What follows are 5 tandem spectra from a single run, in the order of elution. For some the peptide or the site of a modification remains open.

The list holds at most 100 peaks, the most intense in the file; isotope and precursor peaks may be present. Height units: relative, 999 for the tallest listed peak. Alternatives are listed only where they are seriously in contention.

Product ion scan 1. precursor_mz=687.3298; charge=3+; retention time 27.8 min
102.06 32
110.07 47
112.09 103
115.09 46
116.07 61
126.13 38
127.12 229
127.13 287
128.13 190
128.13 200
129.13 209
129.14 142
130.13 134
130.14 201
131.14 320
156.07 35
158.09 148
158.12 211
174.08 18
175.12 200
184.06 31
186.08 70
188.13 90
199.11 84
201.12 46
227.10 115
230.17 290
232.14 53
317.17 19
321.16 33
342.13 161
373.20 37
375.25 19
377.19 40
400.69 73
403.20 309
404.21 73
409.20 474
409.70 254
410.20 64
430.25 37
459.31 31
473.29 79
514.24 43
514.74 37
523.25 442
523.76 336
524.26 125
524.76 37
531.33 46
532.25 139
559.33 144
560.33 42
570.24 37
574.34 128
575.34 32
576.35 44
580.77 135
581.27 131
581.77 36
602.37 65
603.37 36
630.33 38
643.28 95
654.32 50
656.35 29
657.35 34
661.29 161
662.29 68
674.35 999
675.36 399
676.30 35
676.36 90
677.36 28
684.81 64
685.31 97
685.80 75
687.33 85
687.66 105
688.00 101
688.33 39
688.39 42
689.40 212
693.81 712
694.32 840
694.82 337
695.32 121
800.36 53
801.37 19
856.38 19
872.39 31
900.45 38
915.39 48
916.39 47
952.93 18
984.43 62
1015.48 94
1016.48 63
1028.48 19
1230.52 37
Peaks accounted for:
| m/z | ion |
|---|---|
| 175.12 | y1 |
| 232.14 | y2 |
| 403.20 | y4 |
| 532.25 | y5 |
| 661.29 | y6 |
| 409.20 | y7 2+ |
| 523.25 | y9 2+ |
| 580.77 | y10 2+ |
| 693.81 | y12 2+ |
| 559.33 | b2 |
| 674.35 | b3 |
| 900.45 | b5 |
| 1015.48 | b6 |
| 158.09 | y1-NH3 |
| 643.28 | y6-H2O |
| 800.36 | y7-NH3 |
| 400.69 | y7-NH3 2+ |
| 915.39 | y8-NH3 |
| 1028.48 | y9-NH3 |
| 684.81 | y12-H2O 2+ |
| 685.31 | y12-NH3 2+ |
| 856.38 | y14-H2O 2+ |
| 656.35 | b3-H2O |
| 531.33 | a2 |
| 687.33 | prec 3+ |
| 199.11 | internal PE-CO |
| 227.10 | internal PE |
| 342.13 | internal DPE |
| 570.24 | internal K(succ)DPE |
| 102.06 | immonium E |
| 112.09 | immonium R-NH3 |
| 230.17 | whole tag |
| 126.13 | tag reporter |
| 127.12 | tag reporter |
| 127.13 | tag reporter |
| 128.13 | tag reporter |
| 128.13 | tag reporter |
| 129.13 | tag reporter |
| 129.14 | tag reporter |
| 130.13 | tag reporter |
| 130.14 | tag reporter |
| 131.14 | tag reporter |
| 404.21 | y4 M+1 |
| 409.70 | y7 2+ M+1 |
| 410.20 | y7 2+ M+2 |
| 523.76 | y9 2+ M+1 |
| 524.26 | y9 2+ M+2 |
| 524.76 | y9 2+ M+3 |
| 560.33 | b2 M+1 |
| 581.27 | y10 2+ M+1 |
| 581.77 | y10 2+ M+2 |
| 662.29 | y6 M+1 |
| 675.36 | b3 M+1 |
| 676.36 | b3 M+2 |
| 677.36 | b3 M+3 |
| 685.80 | y12-NH3 2+ M+1 |
| 687.66 | prec 3+ M+1 |
| 688.00 | prec 3+ M+2 |
| 688.33 | prec 3+ M+3 |
| 694.32 | y12 2+ M+1 |
| 694.82 | y12 2+ M+2 |
| 695.32 | y12 2+ M+3 |
| 801.37 | y7-NH3 M+1 |
| 916.39 | y8-NH3 M+1 |
| 1016.48 | b6 M+1 |
Putative IDs:
1. (tmt)-TK(succ)DPEDLDREEGNGR (very likely)
PTMs: a TMT 6/10/11-plex tag on the N-terminus and succinylation on K2
Taxon: Mus musculus
Stretches of unproven order: T1-K2, P4-E5, L7-D8, G12-N13

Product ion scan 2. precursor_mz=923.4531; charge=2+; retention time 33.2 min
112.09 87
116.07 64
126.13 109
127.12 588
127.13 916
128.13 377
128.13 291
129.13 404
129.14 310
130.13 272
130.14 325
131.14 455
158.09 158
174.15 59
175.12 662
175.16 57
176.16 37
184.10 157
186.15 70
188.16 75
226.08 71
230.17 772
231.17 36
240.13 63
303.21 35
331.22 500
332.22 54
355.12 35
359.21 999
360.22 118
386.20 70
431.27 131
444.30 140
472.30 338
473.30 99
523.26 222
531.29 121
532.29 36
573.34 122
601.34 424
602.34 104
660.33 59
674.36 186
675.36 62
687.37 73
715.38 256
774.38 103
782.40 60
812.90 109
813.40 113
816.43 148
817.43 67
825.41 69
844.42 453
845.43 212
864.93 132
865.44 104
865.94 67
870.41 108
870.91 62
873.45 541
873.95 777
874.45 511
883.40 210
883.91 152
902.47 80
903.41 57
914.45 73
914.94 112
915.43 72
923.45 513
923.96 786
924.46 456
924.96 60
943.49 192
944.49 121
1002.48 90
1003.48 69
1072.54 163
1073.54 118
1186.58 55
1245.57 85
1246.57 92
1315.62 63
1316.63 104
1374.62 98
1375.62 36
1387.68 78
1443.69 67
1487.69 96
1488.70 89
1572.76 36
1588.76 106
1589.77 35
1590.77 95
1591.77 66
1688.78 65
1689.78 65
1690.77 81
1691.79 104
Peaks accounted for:
| m/z | ion |
|---|---|
| 175.12 | y1 |
| 531.29 | y3 |
| 660.33 | y4 |
| 774.38 | y5 |
| 903.41 | y6 |
| 1002.48 | y7 |
| 1245.57 | y9 |
| 1374.62 | y10 |
| 1487.69 | y11 |
| 359.21 | b1 |
| 472.30 | b2 |
| 601.34 | b3 |
| 715.38 | b4 |
| 844.42 | b5 |
| 943.49 | b6 |
| 1072.54 | b7 |
| 1186.58 | b8 |
| 1315.62 | b9 |
| 1443.69 | b10 |
| 158.09 | y1-NH3 |
| 386.20 | y2-NH3 |
| 331.22 | a1 |
| 444.30 | a2 |
| 573.34 | a3 |
| 816.43 | a5 |
| 914.45 | prec-H2O 2+ |
| 914.94 | prec-NH3 2+ |
| 923.45 | prec 2+ |
| 112.09 | immonium R-NH3 |
| 230.17 | whole tag |
| 126.13 | tag reporter |
| 127.12 | tag reporter |
| 127.13 | tag reporter |
| 128.13 | tag reporter |
| 128.13 | tag reporter |
| 129.13 | tag reporter |
| 129.14 | tag reporter |
| 130.13 | tag reporter |
| 130.14 | tag reporter |
| 131.14 | tag reporter |
| 231.17 | whole tag M+1 |
| 332.22 | a1 M+1 |
| 360.22 | b1 M+1 |
| 473.30 | b2 M+1 |
| 532.29 | y3 M+1 |
| 602.34 | b3 M+1 |
| 817.43 | a5 M+1 |
| 845.43 | b5 M+1 |
| 923.96 | prec 2+ M+1 |
| 924.46 | prec 2+ M+2 |
| 924.96 | prec 2+ M+3 |
| 944.49 | b6 M+1 |
| 1003.48 | y7 M+1 |
| 1073.54 | b7 M+1 |
| 1246.57 | y9 M+1 |
| 1375.62 | y10 M+1 |
| 1488.70 | y11 M+1 |
Putative IDs:
1. (tmt)-ELENEVENEQK(succ)R (very likely)
PTMs: a TMT 6/10/11-plex tag on the N-terminus and succinylation on K11
Stretches of unproven order: none

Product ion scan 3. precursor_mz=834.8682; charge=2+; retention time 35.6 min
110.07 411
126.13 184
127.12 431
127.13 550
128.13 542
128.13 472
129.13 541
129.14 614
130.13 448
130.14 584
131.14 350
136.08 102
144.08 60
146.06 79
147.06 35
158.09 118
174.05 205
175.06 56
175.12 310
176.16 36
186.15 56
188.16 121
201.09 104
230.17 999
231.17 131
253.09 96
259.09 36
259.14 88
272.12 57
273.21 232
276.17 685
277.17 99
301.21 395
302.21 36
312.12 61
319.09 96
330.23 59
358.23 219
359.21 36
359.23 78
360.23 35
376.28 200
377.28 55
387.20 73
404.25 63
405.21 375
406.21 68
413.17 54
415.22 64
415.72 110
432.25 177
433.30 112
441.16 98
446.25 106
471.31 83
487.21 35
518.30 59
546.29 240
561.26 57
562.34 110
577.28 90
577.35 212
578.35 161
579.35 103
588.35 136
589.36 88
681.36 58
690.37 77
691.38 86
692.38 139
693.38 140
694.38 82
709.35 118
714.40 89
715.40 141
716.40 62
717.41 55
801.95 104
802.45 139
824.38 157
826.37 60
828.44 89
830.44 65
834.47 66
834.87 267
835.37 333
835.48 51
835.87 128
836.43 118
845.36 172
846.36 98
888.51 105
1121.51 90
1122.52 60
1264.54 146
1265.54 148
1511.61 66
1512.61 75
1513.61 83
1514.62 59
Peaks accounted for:
| m/z | ion |
|---|---|
| 175.12 | y1 |
| 276.17 | y2 |
| 405.21 | y3 |
| 845.36 | y7 |
| 301.21 | b1 |
| 432.25 | b2 |
| 546.29 | b3 |
| 709.35 | b4 |
| 824.38 | b5 |
| 1264.54 | b9 |
| 158.09 | y1-NH3 |
| 259.14 | y2-NH3 |
| 387.20 | y3-H2O |
| 273.21 | a1 |
| 404.25 | a2 |
| 518.30 | a3 |
| 681.36 | a4 |
| 834.87 | prec 2+ |
| 441.16 | internal DEVD(-h2o) |
| 136.08 | immonium Y |
| 230.17 | whole tag |
| 126.13 | tag reporter |
| 127.12 | tag reporter |
| 127.13 | tag reporter |
| 128.13 | tag reporter |
| 128.13 | tag reporter |
| 129.13 | tag reporter |
| 129.14 | tag reporter |
| 130.13 | tag reporter |
| 130.14 | tag reporter |
| 131.14 | tag reporter |
| 231.17 | whole tag M+1 |
| 277.17 | y2 M+1 |
| 302.21 | b1 M+1 |
| 406.21 | y3 M+1 |
| 835.37 | prec 2+ M+1 |
| 835.87 | prec 2+ M+2 |
| 846.36 | y7 M+1 |
| 1265.54 | b9 M+1 |
Putative IDs:
1. (tmt)-AMNYDDEVD(-h2o)ETR (toss-up)
2. (tmt)-AMNYDD(-h2o)EVDETR (toss-up)
3. (tmt)-AMNYDDE(-h2o)VDETR (long shot)
Same sequence; the site is what is uncertain.
Taxon: Mus musculus

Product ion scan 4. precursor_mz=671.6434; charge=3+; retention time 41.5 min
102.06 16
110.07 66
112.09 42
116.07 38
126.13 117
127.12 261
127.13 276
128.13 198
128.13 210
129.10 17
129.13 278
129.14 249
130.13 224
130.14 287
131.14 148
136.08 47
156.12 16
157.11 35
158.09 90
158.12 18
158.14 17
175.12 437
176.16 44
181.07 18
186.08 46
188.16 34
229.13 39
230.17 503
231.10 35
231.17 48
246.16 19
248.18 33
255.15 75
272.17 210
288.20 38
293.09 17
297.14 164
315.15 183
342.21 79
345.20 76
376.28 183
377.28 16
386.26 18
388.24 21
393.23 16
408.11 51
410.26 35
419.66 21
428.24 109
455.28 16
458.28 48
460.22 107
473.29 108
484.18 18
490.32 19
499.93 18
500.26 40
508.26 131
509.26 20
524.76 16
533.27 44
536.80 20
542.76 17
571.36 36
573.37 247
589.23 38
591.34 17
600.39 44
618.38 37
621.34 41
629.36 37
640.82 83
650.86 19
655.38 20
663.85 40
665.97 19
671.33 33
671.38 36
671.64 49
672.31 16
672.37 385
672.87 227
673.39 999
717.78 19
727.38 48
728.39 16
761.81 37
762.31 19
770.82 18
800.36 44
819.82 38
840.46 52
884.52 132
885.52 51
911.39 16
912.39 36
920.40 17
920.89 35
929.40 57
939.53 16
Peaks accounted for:
| m/z | ion |
|---|---|
| 376.28 | y1 |
| 490.32 | y2 |
| 618.38 | y4 |
| 542.76 | y8 2+ |
| 393.23 | b1 |
| 508.26 | b2 |
| 800.36 | b4 |
| 929.40 | b5 |
| 473.29 | y2-NH3 |
| 671.64 | prec 3+ |
| 102.06 | immonium E |
| 136.08 | immonium Y |
| 230.17 | whole tag |
| 126.13 | tag reporter |
| 127.12 | tag reporter |
| 127.13 | tag reporter |
| 128.13 | tag reporter |
| 128.13 | tag reporter |
| 129.13 | tag reporter |
| 129.14 | tag reporter |
| 130.13 | tag reporter |
| 130.14 | tag reporter |
| 131.14 | tag reporter |
| 231.17 | whole tag M+1 |
| 377.28 | y1 M+1 |
| 509.26 | b2 M+1 |
Putative IDs:
1. (tmt)-YDYEEVEAEGANK(tmt) with a calcium ion in place of two protons (+37.947 Da); the site is not settled (toss-up)

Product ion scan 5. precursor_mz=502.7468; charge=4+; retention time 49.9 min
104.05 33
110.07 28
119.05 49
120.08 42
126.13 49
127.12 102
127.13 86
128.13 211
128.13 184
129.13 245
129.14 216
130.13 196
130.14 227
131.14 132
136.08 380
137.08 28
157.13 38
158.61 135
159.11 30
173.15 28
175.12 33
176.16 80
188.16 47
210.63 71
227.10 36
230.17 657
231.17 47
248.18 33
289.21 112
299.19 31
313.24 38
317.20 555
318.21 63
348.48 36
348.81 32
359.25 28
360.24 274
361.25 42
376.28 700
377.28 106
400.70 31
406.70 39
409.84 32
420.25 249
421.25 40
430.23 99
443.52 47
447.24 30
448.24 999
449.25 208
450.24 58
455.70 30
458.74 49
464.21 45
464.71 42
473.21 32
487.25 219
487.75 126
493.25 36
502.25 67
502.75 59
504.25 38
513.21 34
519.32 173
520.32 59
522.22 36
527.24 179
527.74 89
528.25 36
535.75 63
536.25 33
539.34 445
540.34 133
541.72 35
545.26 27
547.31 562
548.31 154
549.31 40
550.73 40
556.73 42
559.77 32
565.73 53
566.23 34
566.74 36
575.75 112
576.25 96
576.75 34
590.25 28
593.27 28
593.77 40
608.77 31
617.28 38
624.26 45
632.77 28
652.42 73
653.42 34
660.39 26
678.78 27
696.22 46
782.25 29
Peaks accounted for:
| m/z | ion |
|---|---|
| 376.28 | y1 |
| 539.34 | y2 |
| 652.42 | y3 |
| 559.77 | y7 2+ |
| 617.28 | y8 2+ |
| 317.20 | b1 |
| 448.24 | b2 |
| 547.31 | b3 |
| 660.39 | b4 |
| 359.25 | y1-NH3 |
| 608.77 | y8-NH3 2+ |
| 430.23 | b2-H2O |
| 289.21 | a1 |
| 420.25 | a2 |
| 519.32 | a3 |
| 227.10 | internal PE |
| 104.05 | immonium M |
| 136.08 | immonium Y |
| 230.17 | whole tag |
| 126.13 | tag reporter |
| 127.12 | tag reporter |
| 127.13 | tag reporter |
| 128.13 | tag reporter |
| 128.13 | tag reporter |
| 129.13 | tag reporter |
| 129.14 | tag reporter |
| 130.13 | tag reporter |
| 130.14 | tag reporter |
| 131.14 | tag reporter |
| 137.08 | immonium Y M+1 |
| 231.17 | whole tag M+1 |
| 318.21 | b1 M+1 |
| 377.28 | y1 M+1 |
| 421.25 | a2 M+1 |
| 449.25 | b2 M+1 |
| 520.32 | a3 M+1 |
| 540.34 | y2 M+1 |
| 548.31 | b3 M+1 |
| 549.31 | b3 M+2 |
| 653.42 | y3 M+1 |
Putative IDs:
1. (tmt)-SMVLDDDSPEIYK(tmt) with a calcium ion in place of two protons (+37.947 Da); the site is not settled (very likely)
Taxon: Mus musculus

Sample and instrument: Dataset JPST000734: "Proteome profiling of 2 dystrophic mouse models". Source species: Mus musculus. The sample: strain: C57BL/6 background; material: tibialis anterior muscle; health: mixed: healthy and Duchenne muscular dystrophy models; time: 16 weeks of age; multiplexed genotypes: wild type, mdx, mdx52 (3 mice each); fraction: IEF fraction 10. The digesting enzyme was trypsin. Instrument: Q Exactive (fragmentation by HCD).